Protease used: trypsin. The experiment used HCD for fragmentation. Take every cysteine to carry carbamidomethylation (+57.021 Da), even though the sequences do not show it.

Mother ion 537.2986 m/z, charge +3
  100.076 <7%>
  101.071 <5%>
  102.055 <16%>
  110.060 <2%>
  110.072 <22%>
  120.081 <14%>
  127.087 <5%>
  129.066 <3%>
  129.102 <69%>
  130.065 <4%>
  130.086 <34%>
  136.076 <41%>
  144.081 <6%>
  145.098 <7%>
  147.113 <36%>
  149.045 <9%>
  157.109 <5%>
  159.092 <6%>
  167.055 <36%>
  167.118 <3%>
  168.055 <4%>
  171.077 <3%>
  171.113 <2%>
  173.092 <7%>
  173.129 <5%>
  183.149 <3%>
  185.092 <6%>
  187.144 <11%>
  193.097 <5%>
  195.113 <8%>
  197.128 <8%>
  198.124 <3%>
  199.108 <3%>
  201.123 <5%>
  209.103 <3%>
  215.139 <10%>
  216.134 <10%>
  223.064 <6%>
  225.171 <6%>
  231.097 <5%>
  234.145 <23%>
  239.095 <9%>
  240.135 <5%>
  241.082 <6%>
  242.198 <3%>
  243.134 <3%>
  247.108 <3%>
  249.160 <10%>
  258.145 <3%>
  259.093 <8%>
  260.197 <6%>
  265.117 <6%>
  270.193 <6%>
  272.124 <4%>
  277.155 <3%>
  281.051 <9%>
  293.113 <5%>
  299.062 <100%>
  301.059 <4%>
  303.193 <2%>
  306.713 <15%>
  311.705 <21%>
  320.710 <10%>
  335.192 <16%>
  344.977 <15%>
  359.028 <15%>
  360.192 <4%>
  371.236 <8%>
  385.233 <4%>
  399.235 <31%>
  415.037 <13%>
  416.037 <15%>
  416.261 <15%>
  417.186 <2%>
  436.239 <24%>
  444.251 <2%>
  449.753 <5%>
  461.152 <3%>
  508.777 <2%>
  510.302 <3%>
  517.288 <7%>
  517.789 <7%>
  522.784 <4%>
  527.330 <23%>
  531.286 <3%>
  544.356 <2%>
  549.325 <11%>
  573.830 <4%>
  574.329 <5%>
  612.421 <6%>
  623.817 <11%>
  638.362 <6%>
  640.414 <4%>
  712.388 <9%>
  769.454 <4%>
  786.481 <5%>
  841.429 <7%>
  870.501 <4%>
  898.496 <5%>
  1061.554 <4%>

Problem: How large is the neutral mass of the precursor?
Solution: Neutral mass = 3 × (m/z − 1.00728) = 1608.874 Da.

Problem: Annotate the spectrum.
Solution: 147.113 y1 +K, 234.145 y2 +S, 335.192 y3 +T, 436.239 y4 +T, 549.325 y5 +I, 712.388 y6 +Y, 841.429 y7 +E, 270.193 b2 +RI, 399.235 b3 +E, 527.330 b4 +K, 640.414 b5 +L, 320.710 b5(2+), 769.454 b6 +E, 385.233 b6(2+), 898.496 b7 +E, 449.753 b7(2+), 1061.554 b8 +Y, 531.286 b8(2+), 129.102 y1-18, 130.086 y1-17, 216.134 y2-18, 159.092 y3-18(2+), 127.087 b2-17(2+), 510.302 b4-17, 311.705 b5-18(2+), 242.198 a2, 371.236 a3, 612.421 a5, 870.501 a7, 102.055 imm(E), 136.076 imm(Y)

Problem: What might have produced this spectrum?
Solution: RIEKLEEYITTSK
Match confidence: 0.99